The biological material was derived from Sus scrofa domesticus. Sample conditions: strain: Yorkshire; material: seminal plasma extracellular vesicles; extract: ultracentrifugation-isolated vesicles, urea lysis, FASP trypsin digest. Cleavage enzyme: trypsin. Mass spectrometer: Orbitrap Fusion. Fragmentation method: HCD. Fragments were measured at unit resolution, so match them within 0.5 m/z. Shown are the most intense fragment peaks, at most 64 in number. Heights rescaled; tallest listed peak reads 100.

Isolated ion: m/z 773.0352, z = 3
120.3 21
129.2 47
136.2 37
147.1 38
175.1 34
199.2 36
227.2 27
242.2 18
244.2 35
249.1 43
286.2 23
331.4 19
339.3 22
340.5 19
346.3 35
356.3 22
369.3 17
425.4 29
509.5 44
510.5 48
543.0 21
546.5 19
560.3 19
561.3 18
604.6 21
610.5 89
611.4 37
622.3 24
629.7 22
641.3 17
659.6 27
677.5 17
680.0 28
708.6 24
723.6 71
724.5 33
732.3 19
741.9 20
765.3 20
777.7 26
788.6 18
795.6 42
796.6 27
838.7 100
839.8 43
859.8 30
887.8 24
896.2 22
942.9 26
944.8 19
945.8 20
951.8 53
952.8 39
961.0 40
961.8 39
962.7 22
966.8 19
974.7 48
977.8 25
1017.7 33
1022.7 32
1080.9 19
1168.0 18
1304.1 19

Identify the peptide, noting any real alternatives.
* KPGMFFSPEESELDLTYGNR (firm, 99%)

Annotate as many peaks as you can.
346.3 → y3
509.5 → y4
610.5 → y5
723.6 → y6
838.7 → y7
951.8 → y8
1080.9 → y9
708.6 → b6
795.6 → b7
896.2 → b16-H2O++
977.8 → b17-H2O++
120.3 → immonium F
136.2 → immonium Y
611.4 → y5 isotope
724.5 → y6 isotope
796.6 → b7 isotope
839.8 → y7 isotope